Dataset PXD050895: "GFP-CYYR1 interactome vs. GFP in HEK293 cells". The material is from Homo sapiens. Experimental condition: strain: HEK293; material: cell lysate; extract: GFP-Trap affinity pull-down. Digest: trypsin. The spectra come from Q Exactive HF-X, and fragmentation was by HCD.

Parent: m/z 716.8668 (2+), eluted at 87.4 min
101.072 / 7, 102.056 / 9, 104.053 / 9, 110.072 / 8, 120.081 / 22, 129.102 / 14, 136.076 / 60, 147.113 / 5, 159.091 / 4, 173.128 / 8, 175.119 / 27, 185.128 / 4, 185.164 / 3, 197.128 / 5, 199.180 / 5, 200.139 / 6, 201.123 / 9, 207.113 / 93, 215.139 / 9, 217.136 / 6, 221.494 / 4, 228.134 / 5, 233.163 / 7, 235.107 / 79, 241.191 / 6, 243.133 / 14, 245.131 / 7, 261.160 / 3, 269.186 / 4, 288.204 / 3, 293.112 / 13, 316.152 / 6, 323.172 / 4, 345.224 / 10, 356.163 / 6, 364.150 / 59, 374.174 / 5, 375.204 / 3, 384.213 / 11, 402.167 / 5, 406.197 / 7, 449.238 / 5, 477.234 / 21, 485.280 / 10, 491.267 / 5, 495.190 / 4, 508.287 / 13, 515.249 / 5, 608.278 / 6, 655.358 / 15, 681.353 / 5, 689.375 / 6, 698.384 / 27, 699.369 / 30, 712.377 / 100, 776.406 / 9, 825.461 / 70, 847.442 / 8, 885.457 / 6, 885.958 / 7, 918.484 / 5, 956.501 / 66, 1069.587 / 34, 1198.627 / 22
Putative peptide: AYELMLGFYGIR [high]
Theoretical neutral mass: 1431.7221 Da | Precursor mass error: -2.1 ppm | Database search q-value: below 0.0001 | Species: Homo sapiens
Peak identities:
imm E: 102.056
imm M: 104.053
imm F: 120.081
imm Y: 136.076
y1+: 175.119
a2+: 207.113
int EL-CO: 215.139
int LM-CO: 217.136
b2+: 235.107
int EL: 243.133
int LM: 245.131
y2+: 288.204
int YE: 293.112
y3+: 345.224
int ELM-H2O: 356.163
b3+: 364.150
int ELM: 374.174
int YEL: 406.197
a4+: 449.238
b4+: 477.234
y4+: 508.287
b5+: 608.278
y5+: 655.358
y11++: 681.353
y6+: 712.377
y7+: 825.461
y8+: 956.501
y9+: 1069.587
y10+: 1198.627